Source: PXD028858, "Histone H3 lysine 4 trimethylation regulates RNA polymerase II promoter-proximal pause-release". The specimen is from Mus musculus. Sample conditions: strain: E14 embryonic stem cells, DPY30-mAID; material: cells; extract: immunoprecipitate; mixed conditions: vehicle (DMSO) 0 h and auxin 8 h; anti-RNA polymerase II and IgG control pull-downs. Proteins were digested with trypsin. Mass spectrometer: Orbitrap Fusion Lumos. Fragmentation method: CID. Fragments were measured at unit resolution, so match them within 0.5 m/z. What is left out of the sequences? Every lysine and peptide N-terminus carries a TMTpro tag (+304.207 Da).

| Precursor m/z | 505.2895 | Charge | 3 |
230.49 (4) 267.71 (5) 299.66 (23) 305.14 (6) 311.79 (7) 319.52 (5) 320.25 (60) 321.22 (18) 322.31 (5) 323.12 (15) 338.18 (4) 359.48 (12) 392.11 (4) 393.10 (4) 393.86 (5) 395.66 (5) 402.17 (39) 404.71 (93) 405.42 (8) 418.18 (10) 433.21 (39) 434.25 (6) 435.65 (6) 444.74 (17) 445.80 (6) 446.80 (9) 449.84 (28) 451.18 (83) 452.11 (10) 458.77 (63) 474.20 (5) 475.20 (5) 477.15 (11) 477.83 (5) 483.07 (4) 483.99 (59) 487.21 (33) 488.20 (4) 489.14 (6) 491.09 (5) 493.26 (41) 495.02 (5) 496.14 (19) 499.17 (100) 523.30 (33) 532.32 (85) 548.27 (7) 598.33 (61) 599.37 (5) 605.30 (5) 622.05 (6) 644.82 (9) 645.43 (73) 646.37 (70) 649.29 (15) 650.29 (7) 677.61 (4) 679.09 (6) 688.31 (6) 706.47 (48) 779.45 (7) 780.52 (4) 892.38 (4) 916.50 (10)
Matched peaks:
mz,ion
451.18,y1
598.33,y2
299.66,y2^2
404.71,y4^2
483.99,y6^2
548.27,b2
649.29,b3
402.17,b5^2
916.50,b6
458.77,b6^2
532.32,b7^2
688.31,b4-H2O
449.84,b6-H2O^2
523.30,b7-H2O^2
433.21,b1 or y5^2
499.17,prec-H2O^3
452.11,y1 isotope
599.37,y2 isotope
650.29,b3 isotope
Best candidate: QDTGPLM(ox)K [almost certain, 99%]
Modified residues: oxidation on M7
Monoisotopic mass: 1512.8467 Da
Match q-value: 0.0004
Protein match: DNA-directed RNA polymerase II subunit RPB1 (Polr2a, P08775)
Species: Mus musculus